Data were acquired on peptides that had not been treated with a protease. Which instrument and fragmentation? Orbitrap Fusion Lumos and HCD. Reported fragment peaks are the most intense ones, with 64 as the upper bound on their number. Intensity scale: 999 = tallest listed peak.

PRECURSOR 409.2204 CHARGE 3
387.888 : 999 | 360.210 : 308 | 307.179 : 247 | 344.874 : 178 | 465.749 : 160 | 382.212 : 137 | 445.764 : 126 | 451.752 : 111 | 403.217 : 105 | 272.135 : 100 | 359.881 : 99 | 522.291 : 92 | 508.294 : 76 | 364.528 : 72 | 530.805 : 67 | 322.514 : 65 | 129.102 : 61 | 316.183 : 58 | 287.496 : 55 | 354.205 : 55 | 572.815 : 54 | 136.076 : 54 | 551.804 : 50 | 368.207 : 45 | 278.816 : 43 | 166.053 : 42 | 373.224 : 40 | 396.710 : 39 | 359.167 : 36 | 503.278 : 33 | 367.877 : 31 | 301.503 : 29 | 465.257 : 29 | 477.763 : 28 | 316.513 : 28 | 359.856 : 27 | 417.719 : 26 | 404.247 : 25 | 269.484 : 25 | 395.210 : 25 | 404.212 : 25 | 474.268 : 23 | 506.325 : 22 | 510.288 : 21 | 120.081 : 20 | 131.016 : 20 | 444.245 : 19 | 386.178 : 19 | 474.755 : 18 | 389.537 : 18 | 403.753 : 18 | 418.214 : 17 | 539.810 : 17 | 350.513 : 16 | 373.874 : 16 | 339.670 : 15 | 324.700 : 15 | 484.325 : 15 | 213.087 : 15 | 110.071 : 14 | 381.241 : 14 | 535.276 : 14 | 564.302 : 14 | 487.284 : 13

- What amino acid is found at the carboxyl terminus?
  Methionine (M).

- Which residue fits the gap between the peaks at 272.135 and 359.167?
  Delta = 87.032; match: serine (S) (residue mass 87.032).

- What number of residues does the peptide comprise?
  Peptide length = 9 residues.

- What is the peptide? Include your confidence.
  * RDSYRRILM[+15.9949], 99%

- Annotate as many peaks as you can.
  * 387.888 = prec-CH4SO³⁺
* 465.749 = b7-NH3²⁺
* 445.764 = y7-CH4SO²⁺
* 403.217 = prec-H2O³⁺
* 272.135 = b2
* 522.291 = b8-NH3²⁺
* 530.805 = b8²⁺
* 136.076 = imm. Y
* 166.053 = y1
* 359.167 = b3
* 503.278 = y8-CH4SO²⁺
* 465.257 = b7-H2O²⁺
* 477.763 = y7²⁺
* 417.719 = b6²⁺
* 474.268 = b7²⁺
* 339.670 = b5²⁺
* 484.325 = y4-CH4SO
* 535.276 = y8²⁺

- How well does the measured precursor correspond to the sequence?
  Using the theoretical m/z of 409.2205, one obtains an error of -0.3 ppm.